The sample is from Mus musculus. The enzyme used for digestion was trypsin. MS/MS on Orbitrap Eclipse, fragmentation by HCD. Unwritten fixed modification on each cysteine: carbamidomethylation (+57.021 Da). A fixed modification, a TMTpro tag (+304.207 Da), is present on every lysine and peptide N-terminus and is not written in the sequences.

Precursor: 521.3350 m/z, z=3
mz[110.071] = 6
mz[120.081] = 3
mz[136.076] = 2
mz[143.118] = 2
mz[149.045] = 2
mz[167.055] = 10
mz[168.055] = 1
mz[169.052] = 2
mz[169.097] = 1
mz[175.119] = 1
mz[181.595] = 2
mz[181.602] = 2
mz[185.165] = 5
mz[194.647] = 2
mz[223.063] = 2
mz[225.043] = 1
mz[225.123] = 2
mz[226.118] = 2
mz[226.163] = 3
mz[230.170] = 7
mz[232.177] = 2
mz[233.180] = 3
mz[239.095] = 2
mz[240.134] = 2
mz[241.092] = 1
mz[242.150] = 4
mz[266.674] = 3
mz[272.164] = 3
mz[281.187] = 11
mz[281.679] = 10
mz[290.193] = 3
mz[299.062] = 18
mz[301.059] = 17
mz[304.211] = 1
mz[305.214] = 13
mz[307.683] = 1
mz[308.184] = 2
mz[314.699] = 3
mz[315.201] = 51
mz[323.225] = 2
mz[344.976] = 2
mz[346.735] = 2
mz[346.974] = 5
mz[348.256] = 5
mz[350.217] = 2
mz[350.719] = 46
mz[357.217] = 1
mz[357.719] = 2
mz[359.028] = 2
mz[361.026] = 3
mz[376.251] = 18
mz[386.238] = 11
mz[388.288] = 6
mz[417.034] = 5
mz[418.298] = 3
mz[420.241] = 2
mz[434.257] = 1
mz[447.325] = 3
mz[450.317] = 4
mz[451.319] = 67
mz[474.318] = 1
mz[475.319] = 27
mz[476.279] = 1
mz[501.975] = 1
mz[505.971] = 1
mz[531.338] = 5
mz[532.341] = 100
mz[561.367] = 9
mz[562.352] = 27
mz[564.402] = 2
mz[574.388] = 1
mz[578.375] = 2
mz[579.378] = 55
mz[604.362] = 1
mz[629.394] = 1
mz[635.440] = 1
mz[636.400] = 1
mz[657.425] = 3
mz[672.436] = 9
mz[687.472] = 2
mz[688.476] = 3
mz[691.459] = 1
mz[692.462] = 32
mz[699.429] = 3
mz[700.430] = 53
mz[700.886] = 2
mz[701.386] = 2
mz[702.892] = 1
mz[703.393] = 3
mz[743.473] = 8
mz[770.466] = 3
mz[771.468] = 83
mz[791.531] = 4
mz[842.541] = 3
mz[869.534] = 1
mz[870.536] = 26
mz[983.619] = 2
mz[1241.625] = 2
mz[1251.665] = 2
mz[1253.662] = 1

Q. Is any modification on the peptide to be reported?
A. Nope.

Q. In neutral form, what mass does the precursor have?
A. 1560.983 Da = 3 × (m/z − 1.00728).

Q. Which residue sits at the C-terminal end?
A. It is lysine (K).

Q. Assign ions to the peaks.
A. 451.319 (y1), 226.163 (y1++), 579.378 (y2), 290.193 (y2++), 692.462 (y3), 346.735 (y3++), 791.531 (y4), 376.251 (b1), 475.319 (b2), 532.341 (b3), 629.394 (b4), 700.430 (b5), 771.468 (b6), 870.536 (b7), 983.619 (b8), 561.367 (y2-H2O), 562.352 (y2-NH3), 281.679 (y2-NH3++), 348.256 (a1), 447.325 (a2), 672.436 (a5), 743.473 (a6), 842.541 (a7), 169.097 (PA internal), 226.118 (GPA internal), 240.134 (PAA internal), 242.150 (IQ internal), 305.214 (intact tag)

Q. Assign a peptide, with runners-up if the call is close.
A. AVGPAAVIQK (99%)

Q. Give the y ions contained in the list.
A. y1, y2, y3 and y4.

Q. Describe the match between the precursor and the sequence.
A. The theoretical m/z is 521.3356, which gives an error of -1.1 ppm.